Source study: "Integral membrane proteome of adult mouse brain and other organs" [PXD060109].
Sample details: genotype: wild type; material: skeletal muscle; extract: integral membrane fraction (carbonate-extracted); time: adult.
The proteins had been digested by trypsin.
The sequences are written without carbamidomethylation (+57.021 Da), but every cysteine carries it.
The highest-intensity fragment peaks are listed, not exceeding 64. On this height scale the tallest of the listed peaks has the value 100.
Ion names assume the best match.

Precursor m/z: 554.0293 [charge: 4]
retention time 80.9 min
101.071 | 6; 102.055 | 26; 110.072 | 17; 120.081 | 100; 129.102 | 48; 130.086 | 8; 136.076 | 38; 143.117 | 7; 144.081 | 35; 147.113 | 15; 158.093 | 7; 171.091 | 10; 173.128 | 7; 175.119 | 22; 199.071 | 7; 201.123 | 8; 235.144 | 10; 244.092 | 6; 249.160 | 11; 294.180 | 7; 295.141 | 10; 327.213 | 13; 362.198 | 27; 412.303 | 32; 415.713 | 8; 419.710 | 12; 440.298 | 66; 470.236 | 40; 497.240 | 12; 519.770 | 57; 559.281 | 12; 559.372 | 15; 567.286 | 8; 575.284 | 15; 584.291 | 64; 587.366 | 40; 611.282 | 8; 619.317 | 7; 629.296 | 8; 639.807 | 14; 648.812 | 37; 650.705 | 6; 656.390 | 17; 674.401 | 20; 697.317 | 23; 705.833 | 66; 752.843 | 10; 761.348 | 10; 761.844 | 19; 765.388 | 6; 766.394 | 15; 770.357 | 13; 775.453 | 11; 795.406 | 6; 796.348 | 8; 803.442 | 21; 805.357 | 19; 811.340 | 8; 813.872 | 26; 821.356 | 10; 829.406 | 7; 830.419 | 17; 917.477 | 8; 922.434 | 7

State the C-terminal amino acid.
R, arginine.

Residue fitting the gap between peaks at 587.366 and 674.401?
The interval measures 87.035 and matches serine (S), residue mass 87.032.

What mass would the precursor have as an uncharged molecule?
That works out to 2212.088 Da: (m/z − 1.00728) × 4.

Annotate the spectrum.
175.119 (y1), 567.286 (y5), 362.198 (y6^2+), 419.710 (y7^2+), 470.236 (y8^2+), 519.770 (y9^2+), 584.291 (y10^2+), 648.812 (y11^2+), 705.833 (y12^2+), 770.357 (y13^2+), 813.872 (y14^2+), 327.213 (b3), 440.298 (b4), 587.366 (b5), 674.401 (b6), 803.442 (b7), 917.477 (b8), 158.093 (y1-NH3), 922.434 (y8-NH3), 575.284 (y10-H2O^2+), 639.807 (y11-H2O^2+), 697.317 (y12-NH3^2+), 761.348 (y13-H2O^2+), 761.844 (y13-NH3^2+), 805.357 (y14-NH3^2+), 656.390 (b6-H2O), 412.303 (a4), 559.372 (a5), 173.128 (int VT-CO), 201.123 (int VT), 244.092 (int EN), 102.055 (immonium E), 120.081 (immonium F), 136.076 (immonium Y)

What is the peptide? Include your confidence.
1) RIGIFSENEEVTDRAYTGR [99%]